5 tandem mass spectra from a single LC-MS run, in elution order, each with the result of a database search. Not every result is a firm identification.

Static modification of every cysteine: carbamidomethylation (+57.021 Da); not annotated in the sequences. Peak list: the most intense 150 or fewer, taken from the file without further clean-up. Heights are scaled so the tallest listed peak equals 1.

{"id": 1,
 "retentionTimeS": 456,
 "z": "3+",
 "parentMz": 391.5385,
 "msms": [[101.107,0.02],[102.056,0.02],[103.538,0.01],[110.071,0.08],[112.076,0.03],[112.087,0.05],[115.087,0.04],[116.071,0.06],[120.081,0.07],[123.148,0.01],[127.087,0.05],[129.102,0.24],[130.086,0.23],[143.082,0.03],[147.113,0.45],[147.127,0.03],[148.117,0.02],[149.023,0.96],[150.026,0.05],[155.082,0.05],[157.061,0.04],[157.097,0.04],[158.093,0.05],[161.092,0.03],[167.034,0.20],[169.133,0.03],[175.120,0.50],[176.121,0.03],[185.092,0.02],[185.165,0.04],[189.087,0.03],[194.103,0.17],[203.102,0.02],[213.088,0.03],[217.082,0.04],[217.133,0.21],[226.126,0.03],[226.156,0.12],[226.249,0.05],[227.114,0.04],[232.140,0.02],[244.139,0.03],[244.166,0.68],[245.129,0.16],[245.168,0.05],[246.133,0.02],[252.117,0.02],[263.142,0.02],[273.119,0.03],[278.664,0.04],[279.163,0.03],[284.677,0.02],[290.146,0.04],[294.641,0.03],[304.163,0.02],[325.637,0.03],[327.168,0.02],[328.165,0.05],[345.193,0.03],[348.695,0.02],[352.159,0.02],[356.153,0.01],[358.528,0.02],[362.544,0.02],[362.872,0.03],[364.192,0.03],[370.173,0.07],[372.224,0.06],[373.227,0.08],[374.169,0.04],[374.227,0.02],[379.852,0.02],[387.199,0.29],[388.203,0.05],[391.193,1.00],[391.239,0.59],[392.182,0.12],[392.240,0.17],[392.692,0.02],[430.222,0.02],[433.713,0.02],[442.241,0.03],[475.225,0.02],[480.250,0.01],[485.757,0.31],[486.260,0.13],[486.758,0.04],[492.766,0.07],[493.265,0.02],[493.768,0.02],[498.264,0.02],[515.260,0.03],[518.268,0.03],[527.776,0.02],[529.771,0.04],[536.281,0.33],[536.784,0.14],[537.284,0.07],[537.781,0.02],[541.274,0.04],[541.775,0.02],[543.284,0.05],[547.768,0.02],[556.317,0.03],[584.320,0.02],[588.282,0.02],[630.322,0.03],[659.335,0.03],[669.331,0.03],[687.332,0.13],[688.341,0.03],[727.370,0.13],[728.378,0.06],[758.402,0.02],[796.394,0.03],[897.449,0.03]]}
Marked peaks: no assignments
Top hit: no reliable match
Measured neutral mass: 1171.594 Da

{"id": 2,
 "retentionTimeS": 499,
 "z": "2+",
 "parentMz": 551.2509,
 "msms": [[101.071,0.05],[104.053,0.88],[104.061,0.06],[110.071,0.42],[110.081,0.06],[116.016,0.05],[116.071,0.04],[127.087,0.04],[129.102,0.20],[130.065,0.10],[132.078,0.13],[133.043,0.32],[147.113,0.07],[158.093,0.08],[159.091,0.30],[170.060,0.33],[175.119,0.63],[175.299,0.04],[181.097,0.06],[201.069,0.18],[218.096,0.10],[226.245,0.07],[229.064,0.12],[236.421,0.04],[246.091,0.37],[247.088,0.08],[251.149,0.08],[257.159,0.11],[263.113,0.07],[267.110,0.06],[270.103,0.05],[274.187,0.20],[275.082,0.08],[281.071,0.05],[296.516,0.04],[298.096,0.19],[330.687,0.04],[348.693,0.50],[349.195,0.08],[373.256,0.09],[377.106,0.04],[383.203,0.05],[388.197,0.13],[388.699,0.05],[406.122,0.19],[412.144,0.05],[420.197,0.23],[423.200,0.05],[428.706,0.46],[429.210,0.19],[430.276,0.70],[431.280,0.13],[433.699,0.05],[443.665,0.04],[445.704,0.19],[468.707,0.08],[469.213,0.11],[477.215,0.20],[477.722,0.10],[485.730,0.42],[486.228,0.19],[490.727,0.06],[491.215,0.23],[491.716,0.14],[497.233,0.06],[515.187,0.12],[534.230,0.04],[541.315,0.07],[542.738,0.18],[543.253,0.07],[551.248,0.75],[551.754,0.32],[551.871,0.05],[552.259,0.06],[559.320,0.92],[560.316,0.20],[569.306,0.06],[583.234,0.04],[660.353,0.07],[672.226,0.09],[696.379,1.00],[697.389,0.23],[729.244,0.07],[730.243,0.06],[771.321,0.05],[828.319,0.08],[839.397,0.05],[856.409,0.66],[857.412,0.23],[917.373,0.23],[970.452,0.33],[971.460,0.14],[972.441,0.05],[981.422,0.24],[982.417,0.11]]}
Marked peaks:
mz,ion
175.119,y1 +R
274.187,y2 +V
373.256,y3 +V
430.276,y4 +G
559.320,y5 +E
696.379,y6 +H
348.693,y6 2+
856.409,y7 +C
428.706,y7 2+
970.452,y8 +N
485.730,y8 2+
246.091,b2 +MN
406.122,b3 +C
672.226,b5 +HE
729.244,b6 +G
828.319,b7 +V
158.093,y1-NH3
257.159,y2-NH3
420.197,y7-NH3 2+
477.215,y8-NH3 2+
229.064,b2-NH3
218.096,a2
542.738,precursor-NH3 2+
551.248,precursor 2+
247.088,int. NC-CO
267.110,int. HE
270.103,int. CH-CO
275.082,int. NC
298.096,int. CH
423.200,int. HEGV
104.053,immonium M
110.071,immonium H
133.043,immonium C(cam)
349.195,y6 2+ M+1
429.210,y7 2+ M+1
431.280,y4 M+1
477.722,y8-NH3 2+ M+1
486.228,y8 2+ M+1
551.754,precursor 2+ M+1
552.259,precursor 2+ M+2
730.243,b6 M+1
857.412,y7 M+1
971.460,y8 M+1
Top hit: MNCHEGVVR 0.99
Modifications: only the fixed ones
Error: +1.6 ppm
Measured neutral mass: 1100.487 Da

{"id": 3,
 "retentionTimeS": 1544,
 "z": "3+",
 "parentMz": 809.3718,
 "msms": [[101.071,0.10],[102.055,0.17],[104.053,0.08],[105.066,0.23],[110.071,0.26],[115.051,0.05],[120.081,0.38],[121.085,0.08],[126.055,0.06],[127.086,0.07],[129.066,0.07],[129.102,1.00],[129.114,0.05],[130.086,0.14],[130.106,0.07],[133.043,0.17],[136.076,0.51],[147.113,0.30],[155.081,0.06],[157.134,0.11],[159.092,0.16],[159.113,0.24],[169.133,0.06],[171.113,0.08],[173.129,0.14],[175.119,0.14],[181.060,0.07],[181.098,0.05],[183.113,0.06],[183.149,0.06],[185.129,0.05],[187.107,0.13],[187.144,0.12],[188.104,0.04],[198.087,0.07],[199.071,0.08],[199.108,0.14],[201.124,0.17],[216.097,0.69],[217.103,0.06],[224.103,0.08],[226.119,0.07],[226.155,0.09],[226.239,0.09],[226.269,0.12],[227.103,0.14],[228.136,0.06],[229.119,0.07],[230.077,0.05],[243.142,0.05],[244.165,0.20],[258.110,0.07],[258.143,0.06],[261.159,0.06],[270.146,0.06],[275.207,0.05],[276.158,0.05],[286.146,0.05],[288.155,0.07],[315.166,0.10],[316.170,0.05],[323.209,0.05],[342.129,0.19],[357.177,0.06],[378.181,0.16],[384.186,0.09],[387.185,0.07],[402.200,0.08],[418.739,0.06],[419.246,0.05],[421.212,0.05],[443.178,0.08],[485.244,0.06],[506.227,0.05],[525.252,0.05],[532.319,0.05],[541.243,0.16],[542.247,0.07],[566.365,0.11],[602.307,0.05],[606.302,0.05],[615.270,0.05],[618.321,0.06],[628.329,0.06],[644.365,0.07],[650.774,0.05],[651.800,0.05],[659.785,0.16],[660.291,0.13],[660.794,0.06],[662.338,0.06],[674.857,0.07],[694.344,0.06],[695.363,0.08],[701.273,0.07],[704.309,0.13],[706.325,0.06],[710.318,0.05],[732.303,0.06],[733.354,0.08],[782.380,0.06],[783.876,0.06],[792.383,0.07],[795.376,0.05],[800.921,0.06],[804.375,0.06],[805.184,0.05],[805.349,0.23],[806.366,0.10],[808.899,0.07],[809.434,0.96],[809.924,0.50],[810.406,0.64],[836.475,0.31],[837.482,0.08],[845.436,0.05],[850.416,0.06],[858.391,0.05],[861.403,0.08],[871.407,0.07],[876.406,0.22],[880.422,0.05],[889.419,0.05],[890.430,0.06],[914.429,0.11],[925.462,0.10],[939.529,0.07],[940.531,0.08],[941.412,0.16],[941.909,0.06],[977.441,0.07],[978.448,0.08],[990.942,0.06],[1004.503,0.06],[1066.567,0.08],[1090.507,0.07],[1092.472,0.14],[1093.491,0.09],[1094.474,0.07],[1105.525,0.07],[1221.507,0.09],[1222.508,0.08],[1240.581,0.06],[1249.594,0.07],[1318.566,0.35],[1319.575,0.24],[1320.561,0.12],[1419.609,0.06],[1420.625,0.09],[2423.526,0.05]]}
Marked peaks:
mz,ion
147.113,y1 +K
378.181,y3 +CA
541.243,y4 +Y
704.309,y5 +Y
805.349,y6 +T
977.441,y8 +TA
1092.472,y9 +D
1221.507,y10 +E
1318.566,y11 +P
659.785,y11 2+
1419.609,y12 +T
710.318,y12 2+
216.097,b2 +SQ
315.166,b3 +V
402.200,b4 +S
602.307,b6 +LS
733.354,b7 +M
129.102,y1-H2O
130.086,y1-NH3
201.124,y2-NH3
858.391,y7-H2O
650.774,y11-H2O 2+
198.087,b2-H2O
199.071,b2-NH3
384.186,b4-H2O
889.419,b9-H2O
1090.507,b11-NH3
188.104,a2
270.146,int. SLS-H2O
288.155,int. SLS
342.129,int. PED
443.178,int. TPED
101.071,immonium Q
102.055,immonium E
104.053,immonium M
133.043,immonium C(cam)
136.076,immonium Y
130.106,y1-H2O M+1
217.103,b2 M+1
316.170,b3 M+1
542.247,y4 M+1
660.291,y11 2+ M+1
660.794,y11 2+ M+2
890.430,b9-H2O M+1
978.448,y8 M+1
1222.508,y10 M+1
1319.575,y11 M+1
1420.625,y12 M+1
Top hit: SQVSLSMSSVTPEDTATYYCAK picked at isotope +1 0.99
Modifications: only the fixed ones
Measured neutral mass: 2425.094 Da (M+1 peak)

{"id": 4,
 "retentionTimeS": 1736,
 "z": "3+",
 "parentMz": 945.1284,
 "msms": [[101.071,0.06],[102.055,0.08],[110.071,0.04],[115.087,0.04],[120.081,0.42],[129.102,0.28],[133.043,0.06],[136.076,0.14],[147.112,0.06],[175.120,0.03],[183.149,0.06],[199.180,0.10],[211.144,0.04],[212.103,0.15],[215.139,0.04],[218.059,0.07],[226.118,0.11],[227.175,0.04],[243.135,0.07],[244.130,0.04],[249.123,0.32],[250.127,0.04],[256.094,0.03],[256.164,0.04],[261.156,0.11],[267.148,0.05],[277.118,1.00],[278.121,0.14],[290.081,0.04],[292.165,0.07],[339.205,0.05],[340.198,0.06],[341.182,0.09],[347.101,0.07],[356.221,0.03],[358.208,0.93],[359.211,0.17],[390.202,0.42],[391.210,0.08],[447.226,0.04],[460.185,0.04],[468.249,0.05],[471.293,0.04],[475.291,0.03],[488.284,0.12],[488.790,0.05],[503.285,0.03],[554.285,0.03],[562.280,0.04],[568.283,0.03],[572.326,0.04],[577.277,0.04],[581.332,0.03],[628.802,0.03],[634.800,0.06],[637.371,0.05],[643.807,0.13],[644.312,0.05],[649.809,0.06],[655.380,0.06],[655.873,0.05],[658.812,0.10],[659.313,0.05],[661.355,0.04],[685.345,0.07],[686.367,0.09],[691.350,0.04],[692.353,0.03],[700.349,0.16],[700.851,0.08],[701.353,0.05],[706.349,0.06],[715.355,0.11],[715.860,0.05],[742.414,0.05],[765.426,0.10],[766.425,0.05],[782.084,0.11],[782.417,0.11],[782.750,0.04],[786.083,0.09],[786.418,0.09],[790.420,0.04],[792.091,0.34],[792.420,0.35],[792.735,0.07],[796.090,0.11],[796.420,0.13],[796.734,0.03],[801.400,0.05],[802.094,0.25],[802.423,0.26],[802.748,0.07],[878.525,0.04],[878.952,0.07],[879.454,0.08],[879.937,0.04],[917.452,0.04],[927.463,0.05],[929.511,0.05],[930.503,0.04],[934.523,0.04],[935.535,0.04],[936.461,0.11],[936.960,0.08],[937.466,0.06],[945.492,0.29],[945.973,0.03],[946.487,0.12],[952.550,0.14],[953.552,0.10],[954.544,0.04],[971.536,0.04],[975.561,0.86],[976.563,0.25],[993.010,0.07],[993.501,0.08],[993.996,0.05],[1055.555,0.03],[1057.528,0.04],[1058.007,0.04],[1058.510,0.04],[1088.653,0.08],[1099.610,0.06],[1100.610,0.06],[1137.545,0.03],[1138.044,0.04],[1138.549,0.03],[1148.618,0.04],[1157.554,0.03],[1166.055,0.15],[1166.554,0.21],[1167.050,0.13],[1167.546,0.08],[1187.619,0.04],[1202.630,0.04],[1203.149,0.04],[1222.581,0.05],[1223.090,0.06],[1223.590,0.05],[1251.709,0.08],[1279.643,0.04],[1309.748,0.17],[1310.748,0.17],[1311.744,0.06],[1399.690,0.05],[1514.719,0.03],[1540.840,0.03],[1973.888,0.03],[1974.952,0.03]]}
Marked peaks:
mz,ion
147.112,y1 +K
261.156,y2 +N
358.208,y3 +P
471.293,y4 +I
801.400,y7 +DNT
929.511,y8 +K
1099.610,y10 +GL
1309.748,y12 +PL
655.380,y12 2+
878.952,y16 2+
936.461,y17 2+ +N[Deamidated]
993.010,y18 2+ +L
1057.528,y19 2+ +E
1137.545,y20 2+ +C
1166.055,y21 2+ +G
1222.581,y22 2+ +L
277.118,b2 +FE
390.202,b3 +L
503.285,b4 +L
129.102,y1-H2O
244.130,y2-NH3
340.198,y3-H2O
341.182,y3-NH3
927.463,y17-H2O 2+
1157.554,y21-NH3 2+
249.123,a2
475.291,a4
183.149,int. PL-CO
199.180,int. LL-CO
211.144,int. PL
212.103,int. PN
215.139,int. TI
218.059,int. GC
227.175,int. LL
243.135,int. EL
290.081,int. CE
347.101,int. GCE
356.221,int. ELL
460.185,int. LGCE
102.055,immonium E
120.081,immonium F
133.043,immonium C(cam)
250.127,a2 M+1
278.121,b2 M+1
359.211,y3 M+1
879.454,y16 2+ M+1
936.960,y17 2+ M+1
937.466,y17 2+ M+2
1100.610,y10 M+1
1138.044,y20 2+ M+1
1138.549,y20 2+ M+2
1166.554,y21 2+ M+1
1167.050,y21 2+ M+2
1167.546,y21 2+ M+3
1223.090,y22 2+ M+1
1223.590,y22 2+ M+2
1310.748,y12 M+1
1311.744,y12 M+2
Top hit: FELLGCELN[Deamidated]GCTEPLGLKDNTIPNK 0.98
Modifications: deamidation on N9
Error: -1.4 ppm
Measured neutral mass: 2832.363 Da

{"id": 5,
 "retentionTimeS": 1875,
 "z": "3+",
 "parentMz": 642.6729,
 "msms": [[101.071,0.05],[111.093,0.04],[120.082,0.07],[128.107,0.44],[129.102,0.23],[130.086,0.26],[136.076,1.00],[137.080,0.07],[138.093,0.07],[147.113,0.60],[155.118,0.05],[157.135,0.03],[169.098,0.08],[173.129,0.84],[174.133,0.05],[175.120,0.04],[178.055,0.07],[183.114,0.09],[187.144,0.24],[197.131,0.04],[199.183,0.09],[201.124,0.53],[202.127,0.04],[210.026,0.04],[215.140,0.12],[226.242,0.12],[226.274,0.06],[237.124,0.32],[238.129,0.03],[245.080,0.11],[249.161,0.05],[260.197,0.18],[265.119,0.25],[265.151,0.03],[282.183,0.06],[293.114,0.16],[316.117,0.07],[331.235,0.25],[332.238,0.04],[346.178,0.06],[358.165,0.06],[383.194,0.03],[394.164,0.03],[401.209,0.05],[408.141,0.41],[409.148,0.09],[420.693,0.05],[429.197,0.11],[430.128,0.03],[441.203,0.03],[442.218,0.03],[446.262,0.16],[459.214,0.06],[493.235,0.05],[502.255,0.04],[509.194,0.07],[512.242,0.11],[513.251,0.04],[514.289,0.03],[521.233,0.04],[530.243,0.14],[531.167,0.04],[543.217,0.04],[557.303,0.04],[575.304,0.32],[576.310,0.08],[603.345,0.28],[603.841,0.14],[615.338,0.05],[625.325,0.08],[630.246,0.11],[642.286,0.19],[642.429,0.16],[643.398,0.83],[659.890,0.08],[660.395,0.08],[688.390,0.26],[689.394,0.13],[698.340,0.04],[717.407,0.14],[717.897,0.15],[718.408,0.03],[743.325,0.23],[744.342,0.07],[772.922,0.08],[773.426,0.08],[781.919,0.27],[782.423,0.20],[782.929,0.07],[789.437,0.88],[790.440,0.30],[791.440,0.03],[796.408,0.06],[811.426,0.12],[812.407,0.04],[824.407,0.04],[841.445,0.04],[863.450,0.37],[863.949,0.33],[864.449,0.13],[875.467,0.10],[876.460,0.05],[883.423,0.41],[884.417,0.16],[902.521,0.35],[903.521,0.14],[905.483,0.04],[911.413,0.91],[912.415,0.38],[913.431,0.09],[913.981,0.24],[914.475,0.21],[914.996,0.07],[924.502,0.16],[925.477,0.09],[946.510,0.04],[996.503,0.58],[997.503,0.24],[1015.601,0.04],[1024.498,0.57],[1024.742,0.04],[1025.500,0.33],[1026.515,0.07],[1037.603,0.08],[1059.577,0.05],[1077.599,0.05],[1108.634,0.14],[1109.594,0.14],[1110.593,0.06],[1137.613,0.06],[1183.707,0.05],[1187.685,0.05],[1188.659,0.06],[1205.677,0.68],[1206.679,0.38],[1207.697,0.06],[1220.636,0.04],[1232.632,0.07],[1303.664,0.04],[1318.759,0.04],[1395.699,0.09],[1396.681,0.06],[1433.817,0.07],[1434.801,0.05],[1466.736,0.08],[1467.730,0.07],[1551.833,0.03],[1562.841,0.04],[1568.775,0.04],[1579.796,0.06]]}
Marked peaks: no assignments
Top hit: no confident match
Measured neutral mass: 1924.997 Da

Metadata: The peptides result from digestion with trypsin. What were the spectra measured on? Orbitrap Exploris 480.